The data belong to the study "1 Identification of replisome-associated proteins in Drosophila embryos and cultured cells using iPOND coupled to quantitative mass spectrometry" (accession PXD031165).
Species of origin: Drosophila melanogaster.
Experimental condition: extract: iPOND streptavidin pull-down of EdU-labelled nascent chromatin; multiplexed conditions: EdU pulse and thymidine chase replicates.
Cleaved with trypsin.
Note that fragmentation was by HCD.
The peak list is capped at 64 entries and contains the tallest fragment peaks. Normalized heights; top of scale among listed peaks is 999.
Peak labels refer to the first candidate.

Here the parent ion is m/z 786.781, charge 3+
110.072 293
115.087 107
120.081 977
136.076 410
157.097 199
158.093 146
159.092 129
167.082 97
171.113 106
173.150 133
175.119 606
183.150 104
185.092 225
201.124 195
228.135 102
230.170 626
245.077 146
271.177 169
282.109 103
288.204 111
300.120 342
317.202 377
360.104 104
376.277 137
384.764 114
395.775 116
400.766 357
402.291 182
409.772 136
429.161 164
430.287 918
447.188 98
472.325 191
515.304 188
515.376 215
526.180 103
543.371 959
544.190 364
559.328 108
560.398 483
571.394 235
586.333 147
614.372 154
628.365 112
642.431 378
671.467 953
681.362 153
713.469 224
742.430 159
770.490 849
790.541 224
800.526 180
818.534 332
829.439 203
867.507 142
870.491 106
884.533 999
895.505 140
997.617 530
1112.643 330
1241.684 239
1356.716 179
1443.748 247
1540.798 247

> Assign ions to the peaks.
y1 = 175.119 | y2 = 288.204 | y4 = 472.325 | y5 = 571.394 | y6 = 642.431 | y7 = 713.469 | y8 = 770.490 | y9 = 884.533 | y10 = 997.617 | y11 = 1112.643 | y12 = 1241.684 | y13 = 1356.716 | y14 = 1443.748 | y15 = 1540.798 | b2 = 201.124 | b4 = 671.467 | b5 = 818.534 | b5^2 = 409.772 | b8^2 = 559.328 | b10^2 = 681.362 | y1-NH3 = 158.093 | y2-NH3 = 271.177 | y9-NH3 = 867.507 | b5-H2O = 800.526 | b5-H2O^2 = 400.766 | a5 = 790.541 | int. PS-CO = 157.097 | int. PS-H2O = 167.082 | int. AV = 171.113 | int. PS = 185.092 | int. LN = 228.135 | int. DE = 245.077 | int. PSD-H2O = 282.109 | int. PSD = 300.120 | int. DED = 360.104 | int. PSDE = 429.161 | int. FPSD = 447.188 | int. PSDED = 544.190 | imm. F = 120.081 | intact tag = 230.170

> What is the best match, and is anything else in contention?
SLLK[+229.1629]FPSDEDLNGAAVALLR
P(correct): 0.99
Other contenders: none in contention

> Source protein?
procollagen-proline 4-dioxygenase (PH4alphaEFB, Q9VA69), residues 123 to 142.

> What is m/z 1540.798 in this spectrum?
Ion y15 is the peak at m/z 1540.798: the last 15 residues (PSDEDLNGAAVALLR), charge 1+.

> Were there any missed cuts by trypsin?
Yes; the enzyme missed 1, after K4.

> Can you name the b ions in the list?
b2, b4, b5, b8 and b10.